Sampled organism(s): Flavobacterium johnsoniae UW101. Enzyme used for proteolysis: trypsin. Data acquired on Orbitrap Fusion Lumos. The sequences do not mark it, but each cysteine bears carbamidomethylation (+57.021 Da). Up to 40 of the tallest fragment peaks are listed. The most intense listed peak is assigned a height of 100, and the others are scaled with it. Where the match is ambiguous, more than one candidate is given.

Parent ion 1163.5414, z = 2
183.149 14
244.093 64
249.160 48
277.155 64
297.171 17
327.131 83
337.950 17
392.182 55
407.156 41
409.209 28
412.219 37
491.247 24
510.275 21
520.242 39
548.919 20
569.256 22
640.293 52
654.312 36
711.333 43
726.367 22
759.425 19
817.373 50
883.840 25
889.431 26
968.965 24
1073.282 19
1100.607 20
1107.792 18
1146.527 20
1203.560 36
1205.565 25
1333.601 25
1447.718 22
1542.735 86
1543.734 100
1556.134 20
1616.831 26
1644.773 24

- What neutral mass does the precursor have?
  First m/z − 1.00728, then × 2: 2325.068 Da.

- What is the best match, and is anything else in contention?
    YLDQYTPIEGTEVYYNTEK (confidence 99%)

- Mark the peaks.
  491.247 y4
654.312 y5
817.373 y6
1146.527 y9
1203.560 y10
1542.735 y13
277.155 b2
392.182 b3
520.242 b4
249.160 a2
407.156 int(DQY)
1543.734 y13 isotope

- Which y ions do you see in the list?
  y4, y5, y6, y9, y10 and y13.

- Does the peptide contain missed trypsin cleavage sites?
  None.

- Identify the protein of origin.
  DUF5977 domain-containing protein (Fjoh_2055, A5FI79), residues 12 to 30.